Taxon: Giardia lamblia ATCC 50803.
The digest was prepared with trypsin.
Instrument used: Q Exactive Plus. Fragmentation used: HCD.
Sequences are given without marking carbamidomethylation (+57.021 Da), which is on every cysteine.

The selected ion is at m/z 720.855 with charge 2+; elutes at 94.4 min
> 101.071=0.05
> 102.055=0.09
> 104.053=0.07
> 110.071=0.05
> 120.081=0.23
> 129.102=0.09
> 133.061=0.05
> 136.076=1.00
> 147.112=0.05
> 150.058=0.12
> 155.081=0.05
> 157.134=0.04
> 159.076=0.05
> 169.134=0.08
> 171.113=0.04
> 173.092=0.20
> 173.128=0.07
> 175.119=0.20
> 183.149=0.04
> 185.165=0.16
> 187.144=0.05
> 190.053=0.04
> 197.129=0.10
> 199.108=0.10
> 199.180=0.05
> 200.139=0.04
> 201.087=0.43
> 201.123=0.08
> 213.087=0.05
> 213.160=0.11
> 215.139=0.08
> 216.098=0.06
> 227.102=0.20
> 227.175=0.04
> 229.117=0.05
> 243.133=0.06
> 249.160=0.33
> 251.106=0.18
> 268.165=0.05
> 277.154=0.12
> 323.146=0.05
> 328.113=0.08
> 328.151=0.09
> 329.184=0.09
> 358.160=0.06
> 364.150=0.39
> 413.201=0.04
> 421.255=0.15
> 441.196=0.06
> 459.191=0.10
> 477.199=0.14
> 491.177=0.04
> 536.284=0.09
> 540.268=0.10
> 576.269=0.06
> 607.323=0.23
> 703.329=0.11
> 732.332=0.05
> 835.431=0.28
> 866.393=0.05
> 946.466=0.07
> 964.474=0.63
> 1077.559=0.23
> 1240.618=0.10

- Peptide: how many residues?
  12 residues.

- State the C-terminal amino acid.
  R = arginine.

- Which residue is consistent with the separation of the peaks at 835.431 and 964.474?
  Peak-to-peak difference 129.043; matches glutamate (E), residue mass 129.043.

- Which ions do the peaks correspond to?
  175.119: y1 | 421.255: y3 | 536.284: y4 | 607.323: y5 | 835.431: y7 | 964.474: y8 | 1077.559: y9 | 1240.618: y10 | 201.087: b2 | 364.150: b3 | 946.466: y8-H2O | 173.092: a2 | 201.123: internal-DI-CO | 215.139: internal-IE-CO | 229.117: internal-DI | 243.133: internal-IE | 249.160: internal-YI-CO | 277.154: internal-YI | 358.160: internal-IED | 102.055: E immonium | 120.081: F immonium | 136.076: Y immonium

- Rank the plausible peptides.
  AEYIEDIADFVR (0.99)